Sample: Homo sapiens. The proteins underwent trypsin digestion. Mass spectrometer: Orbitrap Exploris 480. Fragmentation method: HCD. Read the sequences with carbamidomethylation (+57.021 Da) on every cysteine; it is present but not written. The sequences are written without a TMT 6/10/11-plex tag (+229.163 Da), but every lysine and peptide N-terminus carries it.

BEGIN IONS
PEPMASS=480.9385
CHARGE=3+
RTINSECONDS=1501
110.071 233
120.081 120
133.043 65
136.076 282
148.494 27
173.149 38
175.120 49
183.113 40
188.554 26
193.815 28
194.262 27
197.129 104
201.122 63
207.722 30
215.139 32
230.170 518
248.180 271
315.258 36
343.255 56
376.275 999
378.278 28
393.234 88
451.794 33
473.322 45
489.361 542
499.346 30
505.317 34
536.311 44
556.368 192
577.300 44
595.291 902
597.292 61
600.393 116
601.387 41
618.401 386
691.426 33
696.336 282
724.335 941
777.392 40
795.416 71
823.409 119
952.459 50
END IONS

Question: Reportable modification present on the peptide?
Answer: No modifications to list.

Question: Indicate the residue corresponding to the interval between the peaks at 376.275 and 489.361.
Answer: Gap of 113.086 observed, consistent with residue mass 113.084 for leucine or isoleucine (L/I).

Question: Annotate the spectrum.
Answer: y1+ +K at 376.275, y2+ +L at 489.361, y3+ +E at 618.401, b1+ +Y at 393.234, b3+ +SD at 595.291, b4+ +E at 724.335, b5+ +V at 823.409, b6+ +E at 952.459, y3-H2O+ at 600.393, a4+ at 696.336, imm Y at 136.076, cleaved tag at 230.170

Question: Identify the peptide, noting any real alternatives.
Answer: YSDEVELK
Estimated probability: 0.99

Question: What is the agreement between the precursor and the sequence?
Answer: m/z calculated: 480.9377. Resulting error: +1.6 ppm.

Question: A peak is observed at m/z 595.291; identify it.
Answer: m/z 595.291 is due to b3+, that is, the first 3 residues (YSD), charge 1+.